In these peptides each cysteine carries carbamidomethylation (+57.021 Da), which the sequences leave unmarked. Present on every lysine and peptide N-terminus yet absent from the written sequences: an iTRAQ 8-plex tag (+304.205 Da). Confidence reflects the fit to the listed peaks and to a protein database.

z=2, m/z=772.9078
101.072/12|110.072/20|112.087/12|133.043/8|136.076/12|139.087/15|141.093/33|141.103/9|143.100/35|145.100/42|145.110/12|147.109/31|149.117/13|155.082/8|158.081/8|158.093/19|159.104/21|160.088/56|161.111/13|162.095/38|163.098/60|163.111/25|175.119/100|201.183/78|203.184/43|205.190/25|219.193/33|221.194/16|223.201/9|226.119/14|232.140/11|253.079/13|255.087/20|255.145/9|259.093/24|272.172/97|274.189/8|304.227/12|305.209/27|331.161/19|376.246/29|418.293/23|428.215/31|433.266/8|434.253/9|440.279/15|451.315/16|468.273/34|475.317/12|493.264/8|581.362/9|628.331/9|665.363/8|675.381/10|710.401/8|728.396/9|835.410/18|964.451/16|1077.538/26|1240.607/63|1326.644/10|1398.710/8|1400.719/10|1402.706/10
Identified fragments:
175.12: y1
675.38: y6
835.41: y7
964.45: y8
1077.54: y9
468.27: b1
581.36: b2
710.40: b3
158.09: y1-NH3
440.28: a1
101.07: immonium Q
112.09: immonium R-NH3
133.04: immonium C(cam)
136.08: immonium Y
Proposed peptide: YLECSALTQR (confidence 99%)
Modifications: only the fixed ones | Matched intensity: 20% | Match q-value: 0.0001 | Residues whose order the peaks leave open: S5-Q9

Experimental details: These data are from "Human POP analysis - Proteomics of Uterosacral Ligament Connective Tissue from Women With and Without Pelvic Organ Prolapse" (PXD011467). Derived from Homo sapiens. Recorded for this sample: material: uterosacral ligament connective tissue. Digestion enzyme: trypsin. MS used: Q Exactive.